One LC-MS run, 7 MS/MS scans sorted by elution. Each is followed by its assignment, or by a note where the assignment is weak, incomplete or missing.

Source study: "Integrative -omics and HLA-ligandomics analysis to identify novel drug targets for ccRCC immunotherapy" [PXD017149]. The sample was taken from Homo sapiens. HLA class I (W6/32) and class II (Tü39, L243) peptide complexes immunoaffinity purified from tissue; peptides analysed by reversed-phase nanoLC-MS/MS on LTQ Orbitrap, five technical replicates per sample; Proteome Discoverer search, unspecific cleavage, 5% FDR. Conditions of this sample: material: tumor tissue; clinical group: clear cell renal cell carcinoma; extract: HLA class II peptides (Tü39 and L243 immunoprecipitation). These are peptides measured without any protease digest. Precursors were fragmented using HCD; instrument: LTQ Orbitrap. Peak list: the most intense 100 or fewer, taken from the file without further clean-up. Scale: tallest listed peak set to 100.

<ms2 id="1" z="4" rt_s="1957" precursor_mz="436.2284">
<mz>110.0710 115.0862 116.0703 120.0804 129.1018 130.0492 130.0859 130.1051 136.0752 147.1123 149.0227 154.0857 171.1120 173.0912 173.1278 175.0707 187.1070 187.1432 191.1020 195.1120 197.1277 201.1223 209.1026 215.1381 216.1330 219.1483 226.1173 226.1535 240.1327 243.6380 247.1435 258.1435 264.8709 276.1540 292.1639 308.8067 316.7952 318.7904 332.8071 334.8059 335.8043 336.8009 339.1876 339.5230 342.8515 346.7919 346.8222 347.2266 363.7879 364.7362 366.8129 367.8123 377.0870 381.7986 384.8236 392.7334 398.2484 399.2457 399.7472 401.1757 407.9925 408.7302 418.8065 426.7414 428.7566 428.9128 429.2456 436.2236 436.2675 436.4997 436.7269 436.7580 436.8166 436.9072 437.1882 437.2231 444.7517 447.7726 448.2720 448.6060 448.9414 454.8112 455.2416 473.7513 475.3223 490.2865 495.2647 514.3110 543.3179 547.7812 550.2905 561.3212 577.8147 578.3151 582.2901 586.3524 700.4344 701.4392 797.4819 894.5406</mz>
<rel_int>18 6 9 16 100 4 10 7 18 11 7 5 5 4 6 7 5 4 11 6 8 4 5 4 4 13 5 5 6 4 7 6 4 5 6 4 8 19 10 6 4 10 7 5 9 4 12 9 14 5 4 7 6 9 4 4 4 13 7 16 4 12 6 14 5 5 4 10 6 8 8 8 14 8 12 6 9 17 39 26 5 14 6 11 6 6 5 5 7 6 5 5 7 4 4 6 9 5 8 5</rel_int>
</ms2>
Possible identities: unassigned
Neutral mass: 1740.884 Da

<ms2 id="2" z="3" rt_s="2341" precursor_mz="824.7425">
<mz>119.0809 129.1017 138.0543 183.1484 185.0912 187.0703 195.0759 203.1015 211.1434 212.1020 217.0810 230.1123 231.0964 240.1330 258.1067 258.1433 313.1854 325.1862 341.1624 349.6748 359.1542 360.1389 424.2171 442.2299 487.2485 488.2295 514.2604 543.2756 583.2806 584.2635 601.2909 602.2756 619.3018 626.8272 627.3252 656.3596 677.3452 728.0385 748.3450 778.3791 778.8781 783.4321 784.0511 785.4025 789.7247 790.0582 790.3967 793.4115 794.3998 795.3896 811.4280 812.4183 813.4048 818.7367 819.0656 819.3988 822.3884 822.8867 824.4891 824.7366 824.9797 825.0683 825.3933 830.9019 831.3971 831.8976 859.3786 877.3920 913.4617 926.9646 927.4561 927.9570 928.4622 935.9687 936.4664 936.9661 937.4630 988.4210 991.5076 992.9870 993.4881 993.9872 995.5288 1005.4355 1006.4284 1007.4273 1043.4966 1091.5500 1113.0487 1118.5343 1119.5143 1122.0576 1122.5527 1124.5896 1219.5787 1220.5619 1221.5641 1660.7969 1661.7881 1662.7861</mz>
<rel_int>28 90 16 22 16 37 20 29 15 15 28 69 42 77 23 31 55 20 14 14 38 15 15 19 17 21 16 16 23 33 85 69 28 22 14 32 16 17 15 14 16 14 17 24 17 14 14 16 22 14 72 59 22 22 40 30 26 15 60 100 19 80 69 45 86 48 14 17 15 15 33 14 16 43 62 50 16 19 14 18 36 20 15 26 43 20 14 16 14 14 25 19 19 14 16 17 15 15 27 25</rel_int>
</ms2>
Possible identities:
#1 QETKDLSM(ox)STRSLKFGRQTGGE (fairly high)
Calculated mass: 2471.2075 Da; Share of listed intensity explained: 31%; Bond coverage: 6 of 21; Neutral mass: 2471.206 Da
Marked peaks:
935.9687 y17²⁺
993.4881 y18²⁺
258.1067 b2
359.1542 b3
487.2485 b4
602.2756 b5
913.4617 b16²⁺
991.5076 b17²⁺
187.0703 y2-H2O
926.9646 y17-H2O²⁺
927.4561 y17-NH3²⁺
584.2635 b5-H2O
349.6748 b6-NH3²⁺
230.1123 a2
818.7367 p-H2O³⁺
819.0656 p-NH3³⁺
824.7366 p³⁺
819.3988 p-NH3³⁺ 13C
825.0683 p³⁺ 13C
927.9570 y17-NH3²⁺ 13C
928.4622 y17-NH3²⁺ 13C2
936.4664 y17²⁺ 13C
936.9661 y17²⁺ 13C2
937.4630 y17²⁺ 13C3
993.9872 y18²⁺ 13C

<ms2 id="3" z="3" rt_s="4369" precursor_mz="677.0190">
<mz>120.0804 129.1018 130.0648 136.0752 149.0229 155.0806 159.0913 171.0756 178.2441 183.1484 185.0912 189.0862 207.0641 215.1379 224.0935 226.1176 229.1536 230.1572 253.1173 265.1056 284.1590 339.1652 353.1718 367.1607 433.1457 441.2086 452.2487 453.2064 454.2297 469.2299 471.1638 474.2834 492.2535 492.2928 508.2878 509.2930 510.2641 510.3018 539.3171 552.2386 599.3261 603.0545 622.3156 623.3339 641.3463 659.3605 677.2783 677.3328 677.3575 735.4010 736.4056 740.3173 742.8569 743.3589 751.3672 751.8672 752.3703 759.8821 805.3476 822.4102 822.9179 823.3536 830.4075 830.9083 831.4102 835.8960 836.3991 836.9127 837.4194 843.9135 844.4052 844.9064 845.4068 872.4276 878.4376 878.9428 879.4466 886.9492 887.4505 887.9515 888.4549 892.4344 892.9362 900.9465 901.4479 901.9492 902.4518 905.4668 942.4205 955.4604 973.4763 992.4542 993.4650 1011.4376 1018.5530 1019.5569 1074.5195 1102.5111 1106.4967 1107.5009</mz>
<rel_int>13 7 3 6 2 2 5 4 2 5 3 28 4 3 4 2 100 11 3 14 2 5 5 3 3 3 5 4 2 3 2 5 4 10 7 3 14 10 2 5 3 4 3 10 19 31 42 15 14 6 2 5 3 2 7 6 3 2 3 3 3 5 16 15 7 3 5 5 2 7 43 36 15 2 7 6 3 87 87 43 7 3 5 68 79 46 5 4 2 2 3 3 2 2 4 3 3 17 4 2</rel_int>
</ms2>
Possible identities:
#1 NGPFRYQENPRAAWLPI (fairly high)
Calculated mass: 2028.0330 Da; Share of listed intensity explained: 42%; Bond coverage: 5 of 16; Neutral mass: 2028.035 Da
Marked peaks:
229.1536 y2
992.4542 b8
1106.4967 b9
751.3672 b13²⁺
844.4052 b14²⁺
900.9465 b15²⁺
510.3018 y4-H2O
742.8569 b13-NH3²⁺
835.8960 b14-NH3²⁺
892.4344 b15-NH3²⁺
120.0804 imm(F)
136.0752 imm(Y)
159.0913 imm(W)
230.1572 y2 13C
743.3589 b13-NH3²⁺ 13C
751.8672 b13²⁺ 13C
752.3703 b13²⁺ 13C2
836.3991 b14-NH3²⁺ 13C
844.9064 b14²⁺ 13C
845.4068 b14²⁺ 13C2
892.9362 b15-NH3²⁺ 13C
901.4479 b15²⁺ 13C
901.9492 b15²⁺ 13C2
902.4518 b15²⁺ 13C3
993.4650 b8 13C
1107.5009 b9 13C

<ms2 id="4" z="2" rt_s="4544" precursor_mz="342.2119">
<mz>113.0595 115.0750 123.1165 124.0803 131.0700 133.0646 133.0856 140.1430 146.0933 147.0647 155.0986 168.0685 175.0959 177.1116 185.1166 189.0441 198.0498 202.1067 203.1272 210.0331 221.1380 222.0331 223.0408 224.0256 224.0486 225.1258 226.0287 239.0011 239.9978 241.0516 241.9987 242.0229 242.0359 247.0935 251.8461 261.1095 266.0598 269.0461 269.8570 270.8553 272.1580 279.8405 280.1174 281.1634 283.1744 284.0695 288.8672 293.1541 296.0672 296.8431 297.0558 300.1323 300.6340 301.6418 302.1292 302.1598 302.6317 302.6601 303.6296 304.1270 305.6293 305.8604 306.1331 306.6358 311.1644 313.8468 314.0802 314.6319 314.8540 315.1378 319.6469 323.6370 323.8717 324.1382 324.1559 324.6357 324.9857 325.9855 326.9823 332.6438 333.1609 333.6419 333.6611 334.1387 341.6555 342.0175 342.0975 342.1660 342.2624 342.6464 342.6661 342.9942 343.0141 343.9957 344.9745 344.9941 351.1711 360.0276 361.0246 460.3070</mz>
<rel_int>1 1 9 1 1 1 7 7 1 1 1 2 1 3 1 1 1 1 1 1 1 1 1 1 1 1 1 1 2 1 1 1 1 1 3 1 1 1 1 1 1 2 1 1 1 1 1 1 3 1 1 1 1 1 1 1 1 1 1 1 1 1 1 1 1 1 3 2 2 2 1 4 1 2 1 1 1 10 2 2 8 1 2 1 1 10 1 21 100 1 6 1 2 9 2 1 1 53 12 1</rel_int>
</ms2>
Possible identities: no peptide assigned
Neutral mass: 682.409 Da

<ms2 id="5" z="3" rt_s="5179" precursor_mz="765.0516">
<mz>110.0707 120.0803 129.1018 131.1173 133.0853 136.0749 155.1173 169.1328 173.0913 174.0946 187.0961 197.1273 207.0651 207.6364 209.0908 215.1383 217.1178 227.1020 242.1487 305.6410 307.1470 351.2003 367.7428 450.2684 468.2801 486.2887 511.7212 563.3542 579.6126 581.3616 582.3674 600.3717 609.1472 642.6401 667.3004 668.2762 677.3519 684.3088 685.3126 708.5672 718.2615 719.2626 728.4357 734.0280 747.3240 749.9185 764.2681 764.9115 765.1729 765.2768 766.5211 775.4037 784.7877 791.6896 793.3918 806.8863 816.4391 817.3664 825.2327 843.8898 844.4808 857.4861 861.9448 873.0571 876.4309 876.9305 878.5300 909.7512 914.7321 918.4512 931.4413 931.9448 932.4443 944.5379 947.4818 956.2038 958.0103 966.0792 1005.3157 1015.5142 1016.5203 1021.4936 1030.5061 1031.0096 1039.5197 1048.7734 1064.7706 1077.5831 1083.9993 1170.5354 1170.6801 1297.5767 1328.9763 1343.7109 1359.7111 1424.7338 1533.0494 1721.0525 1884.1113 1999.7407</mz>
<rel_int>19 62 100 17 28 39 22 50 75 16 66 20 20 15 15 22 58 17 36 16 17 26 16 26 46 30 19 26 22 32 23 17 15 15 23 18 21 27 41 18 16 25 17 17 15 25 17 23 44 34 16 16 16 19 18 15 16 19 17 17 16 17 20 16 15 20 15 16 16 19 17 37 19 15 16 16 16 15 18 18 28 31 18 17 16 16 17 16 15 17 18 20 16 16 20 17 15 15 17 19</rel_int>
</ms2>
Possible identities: not identified
Neutral mass: 2292.133 Da

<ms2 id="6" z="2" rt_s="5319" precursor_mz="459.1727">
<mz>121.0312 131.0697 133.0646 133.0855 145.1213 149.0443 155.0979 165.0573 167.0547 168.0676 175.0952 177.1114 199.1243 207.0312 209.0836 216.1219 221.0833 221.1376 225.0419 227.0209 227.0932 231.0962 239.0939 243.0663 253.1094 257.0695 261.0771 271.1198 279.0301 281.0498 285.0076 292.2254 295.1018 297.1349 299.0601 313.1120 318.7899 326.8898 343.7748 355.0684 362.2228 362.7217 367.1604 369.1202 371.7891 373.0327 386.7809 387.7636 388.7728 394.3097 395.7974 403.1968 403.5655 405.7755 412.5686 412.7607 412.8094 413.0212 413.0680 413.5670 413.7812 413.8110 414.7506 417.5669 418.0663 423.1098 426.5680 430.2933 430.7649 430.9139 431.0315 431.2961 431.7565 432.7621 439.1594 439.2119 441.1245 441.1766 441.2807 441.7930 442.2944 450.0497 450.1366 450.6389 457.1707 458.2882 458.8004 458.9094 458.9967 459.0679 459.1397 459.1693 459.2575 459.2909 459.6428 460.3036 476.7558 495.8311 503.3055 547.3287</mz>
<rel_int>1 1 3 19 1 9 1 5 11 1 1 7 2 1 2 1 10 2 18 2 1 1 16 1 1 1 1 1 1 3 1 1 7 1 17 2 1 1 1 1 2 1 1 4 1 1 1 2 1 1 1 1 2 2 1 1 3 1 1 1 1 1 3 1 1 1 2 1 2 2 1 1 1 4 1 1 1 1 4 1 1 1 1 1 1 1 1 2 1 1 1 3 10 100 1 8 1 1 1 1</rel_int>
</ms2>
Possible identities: no reliable match
Neutral mass: 916.331 Da

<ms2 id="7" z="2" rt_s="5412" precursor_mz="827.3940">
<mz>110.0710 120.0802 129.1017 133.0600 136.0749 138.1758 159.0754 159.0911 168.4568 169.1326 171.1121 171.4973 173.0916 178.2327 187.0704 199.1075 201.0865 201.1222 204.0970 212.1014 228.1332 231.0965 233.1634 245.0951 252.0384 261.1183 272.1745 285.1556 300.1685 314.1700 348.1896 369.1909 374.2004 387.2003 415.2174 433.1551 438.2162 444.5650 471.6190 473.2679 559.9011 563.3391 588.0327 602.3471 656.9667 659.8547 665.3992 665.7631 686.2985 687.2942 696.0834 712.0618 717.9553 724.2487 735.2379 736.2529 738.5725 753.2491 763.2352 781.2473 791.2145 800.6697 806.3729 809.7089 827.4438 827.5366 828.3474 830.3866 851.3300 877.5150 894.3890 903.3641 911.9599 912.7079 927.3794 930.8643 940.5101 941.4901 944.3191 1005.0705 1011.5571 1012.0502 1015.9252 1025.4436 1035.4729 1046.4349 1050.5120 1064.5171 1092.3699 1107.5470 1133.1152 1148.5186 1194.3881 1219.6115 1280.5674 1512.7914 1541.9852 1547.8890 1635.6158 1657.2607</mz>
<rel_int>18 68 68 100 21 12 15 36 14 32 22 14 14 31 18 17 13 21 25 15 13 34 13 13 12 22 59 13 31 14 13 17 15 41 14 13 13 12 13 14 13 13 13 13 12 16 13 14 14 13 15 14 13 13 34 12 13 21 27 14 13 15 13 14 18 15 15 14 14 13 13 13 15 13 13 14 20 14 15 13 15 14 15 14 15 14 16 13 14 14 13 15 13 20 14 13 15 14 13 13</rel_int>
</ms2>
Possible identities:
#1 WLSLFSSEESNLGAN (fairly high)
Calculated mass: 1652.7682 Da; Share of listed intensity explained: 29%; Bond coverage: 6 of 14; Neutral mass: 1652.773 Da
Marked peaks:
133.0600 y1
204.0970 y2
261.1183 y3
374.2004 y4
300.1685 b2
387.2003 b3
1280.5674 b11
187.0704 y2-NH3
686.2985 y7-H2O
903.3641 y9-NH3
369.1909 b3-H2O
1148.5186 b10-H2O
272.1745 a2
285.1556 internal NLG
348.1896 internal SLF
433.1551 internal SSEE
120.0802 imm(F)
159.0911 imm(W)